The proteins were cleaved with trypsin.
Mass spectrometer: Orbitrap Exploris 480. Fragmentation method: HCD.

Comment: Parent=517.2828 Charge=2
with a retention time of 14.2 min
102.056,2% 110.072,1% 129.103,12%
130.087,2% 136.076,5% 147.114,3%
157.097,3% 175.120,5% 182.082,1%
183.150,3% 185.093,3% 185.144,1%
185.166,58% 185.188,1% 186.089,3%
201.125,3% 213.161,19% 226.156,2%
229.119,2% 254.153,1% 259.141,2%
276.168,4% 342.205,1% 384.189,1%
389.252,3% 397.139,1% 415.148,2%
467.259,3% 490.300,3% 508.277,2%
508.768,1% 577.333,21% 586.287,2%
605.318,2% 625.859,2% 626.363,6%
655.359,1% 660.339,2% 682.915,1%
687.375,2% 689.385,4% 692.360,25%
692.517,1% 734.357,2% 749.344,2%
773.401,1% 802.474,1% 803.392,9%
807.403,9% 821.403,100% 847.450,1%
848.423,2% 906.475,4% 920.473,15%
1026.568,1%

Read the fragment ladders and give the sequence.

The precursor at m/z 517.2828, charge 2+, has a neutral mass of 1032.551 Da.

With water plus a proton (19.018) as the starting point, the y ladder from the C-terminus reads:
y1 175.120: +156.102 = R
y2 276.168: +101.048 = T
y3 389.252: +113.084 = L/I
y4 490.300: +101.048 = T
y5 577.333: +87.033 = S
y6 692.360: +115.027 = D
y7 821.403: +129.043 = E
y8 920.473: +99.070 = V
End of the y ladder to MH+: 113.09 = L/I

b ladder (N-terminus first), start = proton (1.007):
b2 213.161: +212.154 = a gap that fits L/I + V (order open)
b3 342.205: +129.044 = E

Calculated mass 1032.545 Da; matched peptide LVEDSTLTR. The ladders do not distinguish L from I.

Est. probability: 99%
Explained peaks:
102.06  Imm-E
175.12  y1
185.17  a2
201.13  int VE-28
213.16  b2
229.12  int VE
259.14  y2-17
276.17  y2
342.21  b3
389.25  y3
490.30  y4
508.28  precursor-18^2
508.77  precursor-17^2
577.33  y5
692.36  y6
803.39  y7-18
821.40  y7
920.47  y8